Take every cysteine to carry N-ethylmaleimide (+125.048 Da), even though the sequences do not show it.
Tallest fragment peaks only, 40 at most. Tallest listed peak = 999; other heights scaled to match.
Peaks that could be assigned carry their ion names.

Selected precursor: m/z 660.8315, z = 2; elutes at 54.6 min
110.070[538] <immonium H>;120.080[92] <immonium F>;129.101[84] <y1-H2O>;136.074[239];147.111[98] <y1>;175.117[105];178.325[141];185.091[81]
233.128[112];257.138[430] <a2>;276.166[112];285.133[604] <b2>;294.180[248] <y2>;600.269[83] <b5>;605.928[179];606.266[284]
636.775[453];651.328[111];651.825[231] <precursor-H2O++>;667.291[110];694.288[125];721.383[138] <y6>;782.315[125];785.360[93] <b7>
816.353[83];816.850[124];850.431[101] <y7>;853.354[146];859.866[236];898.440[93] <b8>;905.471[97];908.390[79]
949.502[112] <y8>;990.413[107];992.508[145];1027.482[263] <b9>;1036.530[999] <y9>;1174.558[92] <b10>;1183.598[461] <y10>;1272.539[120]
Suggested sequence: HFSVEGQLEFK
Confidence: 0.99
Chemical formula: C61H89N15O18 | Calculated monoisotopic mass: 1319.6510 Da | Mass error: -1.9 ppm | Explained intensity: 59% | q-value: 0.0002 | Order taken from the database: G6-Q7

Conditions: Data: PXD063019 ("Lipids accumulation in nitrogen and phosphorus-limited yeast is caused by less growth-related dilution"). Organisms in this study: Yarrowia lipolytica and Rhodotorula toruloides. Sample details: strain: IFO0880; material: cells; method: label-free data-dependent acquisition, Orbitrap Fusion Lumos. The protease used was trypsin. Peptide fragmentation: HCD.